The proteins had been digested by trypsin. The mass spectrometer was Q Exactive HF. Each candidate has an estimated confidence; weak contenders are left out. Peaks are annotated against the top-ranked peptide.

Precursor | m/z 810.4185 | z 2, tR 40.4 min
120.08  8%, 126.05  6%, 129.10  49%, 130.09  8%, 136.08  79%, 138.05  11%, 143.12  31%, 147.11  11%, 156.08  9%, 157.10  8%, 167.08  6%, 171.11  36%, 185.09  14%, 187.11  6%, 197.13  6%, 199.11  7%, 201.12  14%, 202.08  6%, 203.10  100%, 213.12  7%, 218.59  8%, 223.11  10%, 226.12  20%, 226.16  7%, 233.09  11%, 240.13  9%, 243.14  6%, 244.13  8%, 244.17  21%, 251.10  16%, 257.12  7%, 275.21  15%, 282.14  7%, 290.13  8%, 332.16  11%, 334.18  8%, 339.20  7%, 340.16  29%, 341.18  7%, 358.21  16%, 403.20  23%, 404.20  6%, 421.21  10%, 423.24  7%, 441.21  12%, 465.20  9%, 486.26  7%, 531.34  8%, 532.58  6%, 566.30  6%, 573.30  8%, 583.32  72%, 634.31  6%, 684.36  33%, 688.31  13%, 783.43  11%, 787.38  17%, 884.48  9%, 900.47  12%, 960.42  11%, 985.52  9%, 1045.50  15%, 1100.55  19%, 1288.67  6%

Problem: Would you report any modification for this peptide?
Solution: No reportable modification.

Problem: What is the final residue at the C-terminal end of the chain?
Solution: Lysine, K.

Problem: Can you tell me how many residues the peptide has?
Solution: A total of 15 residues.

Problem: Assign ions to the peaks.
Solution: 147.11 y1 +K, 244.17 y2 +P, 358.21 y3 +N, 486.26 y4 +Q, 583.32 y5 +P, 684.36 y6 +T, 783.43 y7 +V, 884.48 y8 +T, 985.52 y9 +T, 1100.55 y10 +D, 171.11 b2 +AV, 334.18 b3 +Y, 421.21 b4 +S, 129.10 y1-H2O, 130.09 y1-NH3, 226.16 y2-H2O, 341.18 y3-NH3, 566.30 y5-NH3, 403.20 b4-H2O, 143.12 a2, 185.09 internal TT-H2O, 187.11 internal SV, 199.11 internal TP, 201.12 internal TV, 203.10 internal TT, 223.11 internal YS-CO, 226.12 internal PQ, 233.09 internal YS-H2O, 251.10 internal YS, 340.16 internal PQN, 441.21 internal TPQN, 465.20 internal YSVD, 136.08 immonium Y

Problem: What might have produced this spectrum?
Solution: AVYSVDTTVTPQNPK (prob. 0.99)